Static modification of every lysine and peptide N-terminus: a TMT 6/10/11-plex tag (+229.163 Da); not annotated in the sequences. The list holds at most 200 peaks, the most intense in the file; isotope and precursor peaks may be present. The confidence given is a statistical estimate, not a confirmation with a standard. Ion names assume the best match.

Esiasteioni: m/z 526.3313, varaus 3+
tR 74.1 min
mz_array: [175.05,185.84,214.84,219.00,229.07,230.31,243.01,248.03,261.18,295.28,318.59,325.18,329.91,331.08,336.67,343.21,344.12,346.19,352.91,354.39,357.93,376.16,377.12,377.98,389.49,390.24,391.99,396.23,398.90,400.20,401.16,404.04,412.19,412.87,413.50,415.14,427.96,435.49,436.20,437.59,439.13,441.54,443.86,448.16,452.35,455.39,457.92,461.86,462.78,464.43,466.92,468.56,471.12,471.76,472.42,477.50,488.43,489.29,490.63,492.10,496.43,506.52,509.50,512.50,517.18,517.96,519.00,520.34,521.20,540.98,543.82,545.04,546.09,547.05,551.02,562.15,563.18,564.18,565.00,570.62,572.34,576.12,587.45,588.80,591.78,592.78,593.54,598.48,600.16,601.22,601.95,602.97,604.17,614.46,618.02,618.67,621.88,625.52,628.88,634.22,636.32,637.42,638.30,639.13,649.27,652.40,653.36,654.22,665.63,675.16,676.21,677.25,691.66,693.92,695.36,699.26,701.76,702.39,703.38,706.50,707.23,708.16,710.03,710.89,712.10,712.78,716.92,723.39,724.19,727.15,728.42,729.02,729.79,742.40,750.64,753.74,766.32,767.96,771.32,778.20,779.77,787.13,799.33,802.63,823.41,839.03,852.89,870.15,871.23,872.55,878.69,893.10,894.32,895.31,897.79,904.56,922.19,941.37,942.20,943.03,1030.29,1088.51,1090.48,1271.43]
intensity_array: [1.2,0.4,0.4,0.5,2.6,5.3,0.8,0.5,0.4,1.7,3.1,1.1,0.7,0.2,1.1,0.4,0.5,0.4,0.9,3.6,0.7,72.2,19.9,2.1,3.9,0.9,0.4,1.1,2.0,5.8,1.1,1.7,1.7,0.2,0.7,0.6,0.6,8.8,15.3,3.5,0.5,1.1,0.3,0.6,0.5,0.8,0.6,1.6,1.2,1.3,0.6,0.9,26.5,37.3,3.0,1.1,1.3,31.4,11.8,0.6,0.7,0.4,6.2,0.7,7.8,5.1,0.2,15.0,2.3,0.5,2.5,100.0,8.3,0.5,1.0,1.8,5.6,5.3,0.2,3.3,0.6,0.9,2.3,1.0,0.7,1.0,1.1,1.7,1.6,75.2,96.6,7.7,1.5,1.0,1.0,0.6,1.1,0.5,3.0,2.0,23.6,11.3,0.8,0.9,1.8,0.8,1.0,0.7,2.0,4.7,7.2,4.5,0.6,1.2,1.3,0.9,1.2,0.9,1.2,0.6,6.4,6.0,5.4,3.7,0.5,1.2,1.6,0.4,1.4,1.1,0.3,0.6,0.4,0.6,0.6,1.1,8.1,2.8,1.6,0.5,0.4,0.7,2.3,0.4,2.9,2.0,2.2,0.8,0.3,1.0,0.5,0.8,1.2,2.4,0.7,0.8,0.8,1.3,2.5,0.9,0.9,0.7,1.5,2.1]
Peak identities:
545.04  b9^2
601.22  b10^2
376.16  y1
471.76  b8^2
489.29  y2
636.32  y3
377.12  y1 iso1
436.20  b7^2
520.34  precursor-H2O^3
637.42  y3 iso1
707.23  y4
400.20  b6^2
354.39  y4^2
318.59  y3^2
799.33  b6
Proposed sequence: LASLNAAAFLK [95%]
Modified residues: only the fixed ones
Molecular formula: C68[13C]8H127N15[15N]2O18
Calculated monoisotopic mass: 1575.9754 Da
Mass error: -2.1 ppm
Protein: Bromo adjacent homology domain-containing 1 protein (BAHD1, Q8TBE0)
Protein's organism: Homo sapiens

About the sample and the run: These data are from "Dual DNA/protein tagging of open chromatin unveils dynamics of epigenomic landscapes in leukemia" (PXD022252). The material is from Homo sapiens. The sample: material: nuclear lysate; extract: streptavidin enrichment of biotin-tagged chromatin proteins. Digestion was done with trypsin. Which instrument and fragmentation? LTQ Orbitrap and CID. Low-resolution MS/MS; allow 0.5 m/z on fragment masses.